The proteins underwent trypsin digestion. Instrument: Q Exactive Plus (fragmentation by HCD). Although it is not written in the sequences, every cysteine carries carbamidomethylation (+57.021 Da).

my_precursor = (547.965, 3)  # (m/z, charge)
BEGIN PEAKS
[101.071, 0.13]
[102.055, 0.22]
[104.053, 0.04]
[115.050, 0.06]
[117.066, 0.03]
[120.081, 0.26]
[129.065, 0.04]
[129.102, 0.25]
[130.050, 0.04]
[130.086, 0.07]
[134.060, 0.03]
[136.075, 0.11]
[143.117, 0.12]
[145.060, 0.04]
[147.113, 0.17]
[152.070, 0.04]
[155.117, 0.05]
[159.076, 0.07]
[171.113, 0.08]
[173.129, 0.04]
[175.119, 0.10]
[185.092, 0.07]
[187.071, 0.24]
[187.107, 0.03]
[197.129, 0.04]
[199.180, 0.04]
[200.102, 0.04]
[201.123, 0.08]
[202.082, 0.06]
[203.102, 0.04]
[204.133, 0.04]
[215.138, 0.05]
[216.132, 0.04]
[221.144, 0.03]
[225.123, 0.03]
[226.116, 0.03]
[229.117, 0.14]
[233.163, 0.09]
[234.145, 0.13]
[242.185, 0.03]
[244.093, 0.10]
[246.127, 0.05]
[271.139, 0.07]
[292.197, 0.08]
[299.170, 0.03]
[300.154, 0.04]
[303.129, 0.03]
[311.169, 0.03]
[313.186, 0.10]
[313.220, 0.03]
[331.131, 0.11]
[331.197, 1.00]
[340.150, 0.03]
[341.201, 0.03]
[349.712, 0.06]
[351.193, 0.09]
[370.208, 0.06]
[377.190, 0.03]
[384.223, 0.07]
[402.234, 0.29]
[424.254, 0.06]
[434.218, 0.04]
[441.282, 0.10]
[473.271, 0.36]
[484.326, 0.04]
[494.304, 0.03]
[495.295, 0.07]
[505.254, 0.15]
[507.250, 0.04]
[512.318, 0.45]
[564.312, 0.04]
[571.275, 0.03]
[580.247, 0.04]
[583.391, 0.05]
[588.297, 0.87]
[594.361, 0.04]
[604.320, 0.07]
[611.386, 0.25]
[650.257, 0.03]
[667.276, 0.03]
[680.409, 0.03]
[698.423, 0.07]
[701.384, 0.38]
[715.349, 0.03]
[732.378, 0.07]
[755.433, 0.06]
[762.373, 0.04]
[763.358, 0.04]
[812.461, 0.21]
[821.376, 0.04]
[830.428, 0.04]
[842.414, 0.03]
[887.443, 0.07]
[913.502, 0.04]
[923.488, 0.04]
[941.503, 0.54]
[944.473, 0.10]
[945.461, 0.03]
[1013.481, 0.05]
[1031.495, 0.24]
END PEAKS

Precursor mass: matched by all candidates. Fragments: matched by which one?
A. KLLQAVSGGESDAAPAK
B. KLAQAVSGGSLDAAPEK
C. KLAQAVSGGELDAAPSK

Answer: C
A count of matched b and y ions gives 2 for A, 17 for B and 23 for C.

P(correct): 0.99
Fragment ions: y(3) at 331.197, y(6) at 588.297, b(10) at 941.503, b(5) at 512.318, y(7) at 701.384, y(5) at 473.271, y(4) at 402.234, b(6) at 611.386, y(1)-H2O at 129.102, y(11) at 1031.495, internal GE at 187.071, immonium E at 102.055, b(9) at 812.461, y(1) at 147.113, internal LD at 229.117, immonium Q at 101.071, y(2) at 234.145, internal AV-CO at 143.117, b(4) at 441.282, y(3)-H2O at 313.186, y(10) at 944.473, y(7)++ at 351.193, internal LD-CO at 201.123, internal AV at 171.113, y(9) at 887.443, b(5)-NH3 at 495.295, b(7) at 698.423, y(4)-H2O at 384.223, internal AQA at 271.139, internal GE-CO at 159.076, internal PS at 185.092, y(1)-NH3 at 130.086, b(7)++ at 349.712, internal SGG at 202.082, internal AQAV at 370.208, b(8) at 755.433, internal GG at 115.050, b(4)-NH3 at 424.254, a(6) at 583.391, y(11)-H2O at 1013.481, internal AQ at 200.102, y(2)-H2O at 216.132, y(8) at 830.428, internal GEL at 300.154, internal SG at 145.060, a(10) at 913.502, b(10)-H2O at 923.488, a(5) at 484.326, y(11)-H2O++ at 507.250, b(6)-NH3 at 594.361, b(3) at 313.220, internal QAV at 299.170, b(4)++ at 221.144, internal VS at 187.107, b(7)-NH3++ at 341.201, b(7)-H2O at 680.409, b(2) at 242.185, internal SG-CO at 117.066, y(6)-NH3 at 571.275, b(5)-H2O at 494.304
Apparently also in the isolation window: QDHAQSLQQVAMQR, 3+, precursor 547.27. Ions: y(1) at 175.119, b(2) at 244.093, y(3) at 434.218, y(4) at 505.254, b(5) at 580.247, y(5) at 604.320, b(6) at 667.276, y(6) at 732.378